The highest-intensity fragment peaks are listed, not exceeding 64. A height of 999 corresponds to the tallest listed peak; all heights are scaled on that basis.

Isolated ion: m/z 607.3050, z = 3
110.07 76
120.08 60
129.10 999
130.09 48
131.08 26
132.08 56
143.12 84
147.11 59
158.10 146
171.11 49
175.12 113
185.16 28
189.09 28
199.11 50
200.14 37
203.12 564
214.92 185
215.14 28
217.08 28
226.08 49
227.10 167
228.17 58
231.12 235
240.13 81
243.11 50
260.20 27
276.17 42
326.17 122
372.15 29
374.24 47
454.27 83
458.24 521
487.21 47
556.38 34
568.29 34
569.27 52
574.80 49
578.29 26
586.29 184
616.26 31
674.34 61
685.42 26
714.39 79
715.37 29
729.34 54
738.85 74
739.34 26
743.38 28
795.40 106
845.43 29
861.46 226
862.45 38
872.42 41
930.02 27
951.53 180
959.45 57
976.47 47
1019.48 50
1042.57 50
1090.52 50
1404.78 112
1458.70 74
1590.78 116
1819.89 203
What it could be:
- MVIEKENN[Deamidated]FKQPGER: probable, 95%
- MVIEKEN[Deamidated]NFKQPGER: outside chance, 5%
Modified residues: deamidation on N8 | Elemental formula: C78H126N22O26S | Bond coverage: 10 of 14 | Protein match: Catalase (LOC100826491, I1HA44) | Position in protein: 420-434 | Observed mass: 1818.893 Da | Stretches of unproven order: M1-V2, K5-E6, P12-E14
Peaks accounted for for the first candidate:
110.07 76 ?
120.08 60 imm. F
129.10 999 ?
130.09 48 ?
131.08 26 ?
132.08 56 ?
143.12 84 ?
147.11 59 ?
158.10 146 ?
171.11 49 ?
175.12 113 y1
185.16 28 ?
189.09 28 ?
199.11 50 ?
200.14 37 ?
203.12 564 a2
214.92 185 ?
215.14 28 ?
217.08 28 ?
226.08 49 ?
227.10 167 ?
228.17 58 ?
231.12 235 b2
240.13 81 ?
243.11 50 ?
260.20 27 ?
276.17 42 ?
326.17 122 ?
372.15 29 ?
374.24 47 ?
454.27 83 ?
458.24 521 y4
487.21 47 int KENN[Deamidated]
556.38 34 ?
568.29 34 y5-18
569.27 52 y5-17
574.80 49 ?
578.29 26 ?
586.29 184 y5
616.26 31 ?
674.34 61 y11(2+)
685.42 26 ?
714.39 79 y6
715.37 29 ?
729.34 54 ?
738.85 74 y12(2+)
739.34 26 ?
743.38 28 ?
795.40 106 y13(2+)
845.43 29 ?
861.46 226 y7
862.45 38 ?
872.42 41 ?
930.02 27 ?
951.53 180 ?
959.45 57 b8
976.47 47 y8
1019.48 50 ?
1042.57 50 ?
1090.52 50 y9
1404.78 112 ?
1458.70 74 y12-18
1590.78 116 ?
1819.89 203 parent

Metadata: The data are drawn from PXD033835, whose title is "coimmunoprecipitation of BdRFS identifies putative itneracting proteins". Sample species: Brachypodium distachyon. Sample conditions: material: leaf; health: healthy; extract: co-immunoprecipitation eluate, in-gel trypsin digest. Proteolytic enzyme: trypsin. Mass spectrometer: Q Exactive HF. Processing: isotope clusters collapsed and converted to charge 1; other peaks left as measured.